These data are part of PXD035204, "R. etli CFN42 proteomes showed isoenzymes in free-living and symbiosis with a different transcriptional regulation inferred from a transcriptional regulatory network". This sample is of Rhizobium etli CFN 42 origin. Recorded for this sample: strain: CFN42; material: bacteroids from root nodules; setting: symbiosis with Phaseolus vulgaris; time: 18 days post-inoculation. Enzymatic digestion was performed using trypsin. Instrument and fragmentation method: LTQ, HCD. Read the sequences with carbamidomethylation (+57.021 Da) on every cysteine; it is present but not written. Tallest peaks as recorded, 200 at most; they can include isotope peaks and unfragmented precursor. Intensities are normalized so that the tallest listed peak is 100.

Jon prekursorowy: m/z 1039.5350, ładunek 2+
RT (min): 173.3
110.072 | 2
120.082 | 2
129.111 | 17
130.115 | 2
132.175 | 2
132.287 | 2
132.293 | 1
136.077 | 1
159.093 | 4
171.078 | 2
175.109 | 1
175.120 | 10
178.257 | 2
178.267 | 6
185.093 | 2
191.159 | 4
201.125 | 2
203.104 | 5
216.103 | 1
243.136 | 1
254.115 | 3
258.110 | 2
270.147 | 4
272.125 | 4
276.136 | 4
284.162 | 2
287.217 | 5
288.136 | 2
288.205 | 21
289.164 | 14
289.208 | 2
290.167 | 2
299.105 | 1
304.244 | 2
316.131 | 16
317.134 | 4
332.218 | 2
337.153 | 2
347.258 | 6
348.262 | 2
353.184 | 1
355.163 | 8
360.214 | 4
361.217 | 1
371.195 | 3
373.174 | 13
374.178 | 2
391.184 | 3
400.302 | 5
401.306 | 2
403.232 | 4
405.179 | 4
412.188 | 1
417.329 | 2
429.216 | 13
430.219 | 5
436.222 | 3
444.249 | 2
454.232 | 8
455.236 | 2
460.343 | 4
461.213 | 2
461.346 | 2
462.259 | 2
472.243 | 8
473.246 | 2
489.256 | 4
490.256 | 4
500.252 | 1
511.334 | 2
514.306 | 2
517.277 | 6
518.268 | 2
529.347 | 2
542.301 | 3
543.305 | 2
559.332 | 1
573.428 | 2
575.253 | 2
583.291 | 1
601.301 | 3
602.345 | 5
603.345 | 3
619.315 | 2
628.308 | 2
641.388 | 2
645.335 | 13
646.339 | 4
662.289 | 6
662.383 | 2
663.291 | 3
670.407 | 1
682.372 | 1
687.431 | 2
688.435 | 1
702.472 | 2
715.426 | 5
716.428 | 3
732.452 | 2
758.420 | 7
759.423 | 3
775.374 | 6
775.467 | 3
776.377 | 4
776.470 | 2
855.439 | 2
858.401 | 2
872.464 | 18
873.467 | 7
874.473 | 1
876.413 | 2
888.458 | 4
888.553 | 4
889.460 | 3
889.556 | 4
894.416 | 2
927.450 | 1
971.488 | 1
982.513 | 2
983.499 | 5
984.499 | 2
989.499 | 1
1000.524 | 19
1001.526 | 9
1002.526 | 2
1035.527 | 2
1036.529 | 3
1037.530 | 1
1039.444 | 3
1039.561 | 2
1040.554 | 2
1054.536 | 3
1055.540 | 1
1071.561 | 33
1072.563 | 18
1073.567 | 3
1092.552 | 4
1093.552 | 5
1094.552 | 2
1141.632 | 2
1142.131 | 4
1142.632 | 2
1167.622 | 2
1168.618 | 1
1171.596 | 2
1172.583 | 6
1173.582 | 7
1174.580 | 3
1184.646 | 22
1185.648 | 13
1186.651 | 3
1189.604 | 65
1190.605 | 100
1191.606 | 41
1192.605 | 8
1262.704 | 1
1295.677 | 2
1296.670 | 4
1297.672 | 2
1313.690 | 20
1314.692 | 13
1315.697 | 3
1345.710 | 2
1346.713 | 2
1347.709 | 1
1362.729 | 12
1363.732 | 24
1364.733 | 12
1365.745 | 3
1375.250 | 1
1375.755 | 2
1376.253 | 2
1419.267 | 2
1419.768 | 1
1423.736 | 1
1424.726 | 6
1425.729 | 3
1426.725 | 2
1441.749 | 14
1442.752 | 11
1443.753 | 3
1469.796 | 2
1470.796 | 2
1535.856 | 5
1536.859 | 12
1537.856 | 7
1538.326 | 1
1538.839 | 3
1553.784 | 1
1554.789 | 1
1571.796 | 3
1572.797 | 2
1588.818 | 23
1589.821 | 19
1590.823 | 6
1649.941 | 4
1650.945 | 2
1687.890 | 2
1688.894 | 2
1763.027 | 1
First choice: TTSTVFQELAQNIQNDIR [99%]
PTMs: none
Molecular formula: C88H144N26O32
Theoretical neutral mass: 2077.0440 Da
Matched intensity: 40%
Backbone bonds with an ion: 15 of 17
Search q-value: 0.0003
Taxon: Rhizobium etli
Residues the ladder does not order: S3-T4
Ion assignments: immonium F = 120.082 | a2 = 175.109 | y1 = 175.120 | b2-H2O = 185.093 | b2 = 203.104 | b3-H2O = 272.125 | y2 = 288.205 | y2 isotope = 289.208 | int(QEL-H2O) = 353.184 | int(QEL) = 371.195 | b4-H2O = 373.174 | b4-H2O isotope = 374.178 | b4 = 391.184 | y3 = 403.232 | int(FQE) = 405.179 | b5-H2O = 472.243 | b5-H2O isotope = 473.246 | y4-NH3 = 500.252 | y4 = 517.277 | int(FQEL) = 518.268 | b6-H2O = 619.315 | y5-NH3 = 628.308 | y5 = 645.335 | y5 isotope = 646.339 | y6 = 758.420 | y6 isotope = 759.423 | y7-NH3 = 855.439 | y7 = 872.464 | y7 isotope = 873.467 | y7 2nd isotope = 874.473 | b8-H2O = 876.413 | y8-H2O = 982.513 | y8-NH3 = 983.499 | y8-NH3 isotope = 984.499 | b9-H2O = 989.499 | y8 = 1000.524 | y8 isotope = 1001.526 | y8 2nd isotope = 1002.526 | y9-NH3 = 1054.536 | y9-NH3 isotope = 1055.540 | y9 = 1071.561 | y9 isotope = 1072.563 | y9 2nd isotope = 1073.567 | y10-NH3 = 1167.622 | y10-NH3 isotope = 1168.618 | y10 = 1184.646 | y10 isotope = 1185.648 | y10 2nd isotope = 1186.651 | y11-H2O = 1295.677 | y11-NH3 = 1296.670 | y11-NH3 isotope = 1297.672 | y11 = 1313.690 | y11 isotope = 1314.692 | y11 2nd isotope = 1315.697 | y12-H2O = 1423.736 | y12-NH3 = 1424.726 | y12-NH3 isotope = 1425.729 | y12-NH3 2nd isotope = 1426.725 | y12 = 1441.749 | y12 isotope = 1442.752 | y12 2nd isotope = 1443.753 | y13-NH3 = 1571.796 | y13-NH3 isotope = 1572.797 | y13 = 1588.818 | y13 isotope = 1589.821 | y13 2nd isotope = 1590.823 | y14 = 1687.890 | y14 isotope = 1688.894